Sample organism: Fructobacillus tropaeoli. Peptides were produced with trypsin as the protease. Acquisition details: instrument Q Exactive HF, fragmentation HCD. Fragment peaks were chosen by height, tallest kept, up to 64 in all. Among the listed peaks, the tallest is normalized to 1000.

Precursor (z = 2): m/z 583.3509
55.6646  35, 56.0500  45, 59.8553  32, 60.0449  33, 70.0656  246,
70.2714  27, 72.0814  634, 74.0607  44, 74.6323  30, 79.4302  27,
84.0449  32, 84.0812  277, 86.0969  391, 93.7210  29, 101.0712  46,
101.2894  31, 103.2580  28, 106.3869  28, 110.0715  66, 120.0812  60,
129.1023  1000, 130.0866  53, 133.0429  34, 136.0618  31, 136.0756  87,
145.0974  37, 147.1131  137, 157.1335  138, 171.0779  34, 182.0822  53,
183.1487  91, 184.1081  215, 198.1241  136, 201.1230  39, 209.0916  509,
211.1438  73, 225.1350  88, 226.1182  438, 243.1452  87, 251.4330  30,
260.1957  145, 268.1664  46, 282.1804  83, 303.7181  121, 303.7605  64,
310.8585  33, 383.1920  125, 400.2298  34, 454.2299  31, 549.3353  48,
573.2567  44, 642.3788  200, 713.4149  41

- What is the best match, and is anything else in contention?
  NKPLAPAVDLK (0.99)

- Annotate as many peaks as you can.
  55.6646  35 unassigned, 56.0500  45 unassigned, 59.8553  32 unassigned, 60.0449  33 unassigned, 70.0656  246 immonium P,
70.2714  27 unassigned, 72.0814  634 immonium V, 74.0607  44 unassigned, 74.6323  30 unassigned, 79.4302  27 unassigned,
84.0449  32 unassigned, 84.0812  277 immonium K-17, 86.0969  391 immonium L/I, 93.7210  29 unassigned, 101.0712  46 unassigned,
101.2894  31 unassigned, 103.2580  28 unassigned, 106.3869  28 unassigned, 110.0715  66 unassigned, 120.0812  60 unassigned,
129.1023  1000 y1-18, 130.0866  53 y1-17, 133.0429  34 unassigned, 136.0618  31 unassigned, 136.0756  87 unassigned,
145.0974  37 unassigned, 147.1131  137 y1, 157.1335  138 unassigned, 171.0779  34 unassigned, 182.0822  53 unassigned,
183.1487  91 unassigned, 184.1081  215 unassigned, 198.1241  136 unassigned, 201.1230  39 unassigned, 209.0916  509 unassigned,
211.1438  73 unassigned, 225.1350  88 b2-18, 226.1182  438 b2-17, 243.1452  87 b2, 251.4330  30 unassigned,
260.1957  145 y2, 268.1664  46 int(PAV), 282.1804  83 int(PLA), 303.7181  121 unassigned, 303.7605  64 unassigned,
310.8585  33 unassigned, 383.1920  125 int(PAVD), 400.2298  34 unassigned, 454.2299  31 unassigned, 549.3353  48 int(PLAPAV),
573.2567  44 unassigned, 642.3788  200 y6, 713.4149  41 y7

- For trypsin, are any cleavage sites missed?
  It has none.

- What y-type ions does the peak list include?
  y1, y2, y6 and y7.

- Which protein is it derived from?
  ATP-dependent zinc metalloprotease FtsH (ftsH, A0ABN9YVI6), residues 374 to 384.